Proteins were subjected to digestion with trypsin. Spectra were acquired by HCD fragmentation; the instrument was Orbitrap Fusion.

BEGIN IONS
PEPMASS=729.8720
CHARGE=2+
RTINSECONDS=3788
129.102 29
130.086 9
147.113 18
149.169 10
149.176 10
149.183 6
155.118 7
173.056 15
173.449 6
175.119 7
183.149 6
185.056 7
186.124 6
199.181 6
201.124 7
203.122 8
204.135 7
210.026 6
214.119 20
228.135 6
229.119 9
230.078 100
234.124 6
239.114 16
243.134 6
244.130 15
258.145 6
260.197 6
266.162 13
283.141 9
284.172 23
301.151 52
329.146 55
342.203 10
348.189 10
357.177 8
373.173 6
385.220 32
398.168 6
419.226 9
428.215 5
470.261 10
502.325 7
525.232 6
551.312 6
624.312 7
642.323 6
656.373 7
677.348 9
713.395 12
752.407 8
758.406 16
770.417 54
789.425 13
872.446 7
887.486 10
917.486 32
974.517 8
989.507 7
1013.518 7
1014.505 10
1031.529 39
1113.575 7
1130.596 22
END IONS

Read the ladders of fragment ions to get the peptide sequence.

Since the precursor at m/z 729.8720 has charge 2+, its neutral mass is 1457.729 Da.

We read the y series from the C-terminus, starting from water plus a proton (19.018):
y1 147.113: +128.095 = K
y2 284.172: +137.059 = H
y3 385.220: +101.048 = T
y(n) 656.373: +271.153 = a gap, not read here
y(n) 713.395: +57.022 = G
y(n) 770.417: +57.022 = G
y(n) 917.486: +147.069 = F
y(n) 1031.529: +114.043 = N
y(n) 1130.596: +99.067 = V
The last y ion falls 328.14 short of MH+, which corresponds to a gap, not read here

b ladder, read from the N-terminal end, beginning with a proton (1.007):
b2 173.056: +172.049 = possibly D + G
b3 230.078: +57.022 = G
b4 329.146: +99.068 = V
b5 428.215: +99.069 = V

What the steps support is [172.049]GVVNFGG[271.153]THK; they leave the rest open.

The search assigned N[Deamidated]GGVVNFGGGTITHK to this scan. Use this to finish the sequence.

The gap of 172.049 is N[Deamidated]G, calculated 172.048.
The gap of 271.153 is GTI, calculated 271.153.
The whole peptide comes to 1457.726 Da, against 1457.729 measured.

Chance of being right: 0.98
Identified fragments:
147.113: y1
284.172: y2
385.220: y3
656.373: y6
713.395: y7
770.417: y8
917.486: y9
1031.529: y10
1130.596: y11
173.056: b2
230.078: b3
329.146: b4
428.215: b5
129.102: y1-H2O
130.086: y1-NH3
266.162: y2-H2O
752.407: y8-H2O
1013.518: y10-H2O
1014.505: y10-NH3
1113.575: y11-NH3
525.232: b6-NH3
301.151: a4
186.124: int VN-CO
214.119: int VN
239.114: int TH